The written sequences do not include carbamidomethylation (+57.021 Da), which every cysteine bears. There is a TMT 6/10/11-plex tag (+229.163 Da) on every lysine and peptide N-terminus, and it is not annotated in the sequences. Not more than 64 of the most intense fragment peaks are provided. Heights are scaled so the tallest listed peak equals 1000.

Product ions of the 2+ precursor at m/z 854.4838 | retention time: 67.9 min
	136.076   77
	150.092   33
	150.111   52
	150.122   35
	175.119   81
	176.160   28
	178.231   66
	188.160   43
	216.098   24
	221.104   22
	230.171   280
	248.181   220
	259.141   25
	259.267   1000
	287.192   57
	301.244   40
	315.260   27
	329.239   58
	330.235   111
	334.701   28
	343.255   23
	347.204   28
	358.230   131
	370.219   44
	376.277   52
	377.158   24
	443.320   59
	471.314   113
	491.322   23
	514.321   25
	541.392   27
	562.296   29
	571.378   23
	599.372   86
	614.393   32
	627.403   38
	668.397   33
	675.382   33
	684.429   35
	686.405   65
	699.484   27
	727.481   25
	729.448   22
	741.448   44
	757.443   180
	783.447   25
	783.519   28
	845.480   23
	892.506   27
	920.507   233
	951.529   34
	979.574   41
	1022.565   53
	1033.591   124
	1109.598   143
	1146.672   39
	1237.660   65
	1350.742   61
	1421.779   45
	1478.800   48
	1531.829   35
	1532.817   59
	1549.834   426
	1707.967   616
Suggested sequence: GALQSAYLLSQATR (99%)
Mods: only the fixed ones
Molecular formula: C72[13C]4H127N20[15N]O23
Monoisotopic mass: 1706.9518 Da
Error: +0.7 ppm
Intensity explained: 51%
Bonds covered: 11 of 13
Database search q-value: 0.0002
Protein match: Protein-glutamine gamma-glutamyltransferase (tgl, P40746)
Residues: 221-234
Measured neutral mass: 1706.953 Da
Residues whose order the peaks leave open: S10-Q11, A12-T13
Marked peaks: 136.076: imm. Y, 175.119: y1, 230.171: intact tag, 259.141: y2-17, 287.192: b1, 330.235: a2, 347.204: y3, 358.230: b2, 443.320: a3, 471.314: b3, 562.296: y5, 571.378: a4, 599.372: b4, 668.397: b5-18, 675.382: y6, 686.405: b5, 729.448: a6, 757.443: b6, 845.480: parent-18^2, 892.506: a7, 920.507: b7, 951.529: y8, 1022.565: y9, 1033.591: b8, 1109.598: y10, 1146.672: b9, 1237.660: y11, 1350.742: y12, 1421.779: y13, 1707.967: parent

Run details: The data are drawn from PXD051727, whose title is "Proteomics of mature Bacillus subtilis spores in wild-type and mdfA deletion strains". The analysed material came from Bacillus subtilis PY79. Proteolysis: trypsin. Data acquired on Orbitrap Fusion.